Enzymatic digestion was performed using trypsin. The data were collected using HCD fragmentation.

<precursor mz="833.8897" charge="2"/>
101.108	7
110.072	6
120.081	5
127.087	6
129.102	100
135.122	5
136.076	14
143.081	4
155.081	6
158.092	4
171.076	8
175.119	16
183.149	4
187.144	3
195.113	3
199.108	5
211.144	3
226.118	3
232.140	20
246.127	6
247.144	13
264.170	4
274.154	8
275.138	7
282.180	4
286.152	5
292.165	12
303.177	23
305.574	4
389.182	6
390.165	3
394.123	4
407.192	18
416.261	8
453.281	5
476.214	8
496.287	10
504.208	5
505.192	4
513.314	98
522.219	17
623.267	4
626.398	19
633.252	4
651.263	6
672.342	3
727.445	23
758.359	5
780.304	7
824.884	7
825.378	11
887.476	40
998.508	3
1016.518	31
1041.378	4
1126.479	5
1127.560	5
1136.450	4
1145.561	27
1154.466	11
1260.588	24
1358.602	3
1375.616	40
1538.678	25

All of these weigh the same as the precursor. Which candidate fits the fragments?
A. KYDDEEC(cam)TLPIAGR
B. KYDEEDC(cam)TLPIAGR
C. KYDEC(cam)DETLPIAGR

Answer: A
How many b and y ions match? 20 for A, 16 for B and 14 for C.

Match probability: 99%
Annotation:
mz,ion
513.314,y5+
1375.616,y12+
887.476,y8+
1016.518,y9+
1145.561,y10+
1538.678,y13+
1260.588,y11+
303.177,y3+
727.445,y7+
232.140,y2+
626.398,y6+
407.192,b3+
522.219,b4+
175.119,y1+
136.076,immonium Y
292.165,b2+
1154.466,b9+
825.378,prec-NH3++
496.287,y5-NH3+
274.154,b2-H2O+
416.261,y4+
101.108,a1+
780.304,b6+
275.138,b2-NH3+
824.884,prec-H2O++
651.263,b5+
389.182,b3-H2O+
1127.560,y10-H2O+
1126.479,a9+
286.152,y3-NH3+
504.208,b4-H2O+
633.252,b5-H2O+
183.149,internal-LP-CO
623.267,a5+
1041.378,b8+
394.123,internal-YDD
1136.450,b9-H2O+
158.092,y1-NH3+
282.180,internal-PIA
505.192,b4-NH3+
264.170,a2+
998.508,y9-H2O+
390.165,b3-NH3+
211.144,internal-LP